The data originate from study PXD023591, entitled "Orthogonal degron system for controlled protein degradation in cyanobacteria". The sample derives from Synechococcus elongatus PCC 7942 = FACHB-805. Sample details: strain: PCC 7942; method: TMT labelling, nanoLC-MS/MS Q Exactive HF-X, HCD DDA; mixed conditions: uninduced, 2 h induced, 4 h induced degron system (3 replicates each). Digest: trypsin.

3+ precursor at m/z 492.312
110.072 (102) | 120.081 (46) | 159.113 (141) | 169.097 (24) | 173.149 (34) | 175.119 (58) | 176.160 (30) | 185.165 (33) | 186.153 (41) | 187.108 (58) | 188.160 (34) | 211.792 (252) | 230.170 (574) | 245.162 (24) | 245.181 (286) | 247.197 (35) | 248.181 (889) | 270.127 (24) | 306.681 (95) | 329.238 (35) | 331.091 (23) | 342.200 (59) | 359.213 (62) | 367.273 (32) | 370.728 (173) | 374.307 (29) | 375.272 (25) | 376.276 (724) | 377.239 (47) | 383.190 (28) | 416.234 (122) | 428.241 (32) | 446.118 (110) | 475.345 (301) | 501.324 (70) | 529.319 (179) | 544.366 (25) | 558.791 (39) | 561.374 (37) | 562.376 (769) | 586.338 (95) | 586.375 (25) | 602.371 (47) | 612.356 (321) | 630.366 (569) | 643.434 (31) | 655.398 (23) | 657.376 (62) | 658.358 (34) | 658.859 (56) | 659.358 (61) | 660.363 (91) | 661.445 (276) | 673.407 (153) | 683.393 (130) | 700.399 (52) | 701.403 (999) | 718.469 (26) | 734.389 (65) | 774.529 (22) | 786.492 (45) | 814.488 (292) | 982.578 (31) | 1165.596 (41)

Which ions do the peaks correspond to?
376.276: y1+ +K[+229.1629] | 475.345: y2+ +V | 562.376: y3+ +S | 661.445: y4+ +V | 774.529: y5+ +I | 359.213: b1+ +[+229.1629]-E | 416.234: b2+ +G | 529.319: b3+ +L | 630.366: b4+ +T | 701.403: b5+ +A | 814.488: b6+ +I | 544.366: y3-H2O+ | 643.434: y4-H2O+ | 612.356: b4-H2O+ | 683.393: b5-H2O+ | 982.578: b8-H2O+ | 501.324: a3+ | 602.371: a4+ | 673.407: a5+ | 786.492: a6+ | 159.113: int VS-CO | 169.097: int VS-H2O | 187.108: int VS | 230.170: tag ion

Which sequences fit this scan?
[+229.1629]-EGLTAIVSVK[+229.1629]
Chance of being right: 99%
Alternative assignments: none

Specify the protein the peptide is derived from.
DNA gyrase subunit B (SEB0035, Q8GIT7), residues 325 to 334; it is shared, with other genes numbering 1.

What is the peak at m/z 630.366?
What appears at m/z 630.366 is b4+, namely the first 4 residues (EGLT), charge 1+.

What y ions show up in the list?
y1, y2, y3, y4 and y5.

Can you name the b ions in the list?
b1, b2, b3, b4, b5 and b6.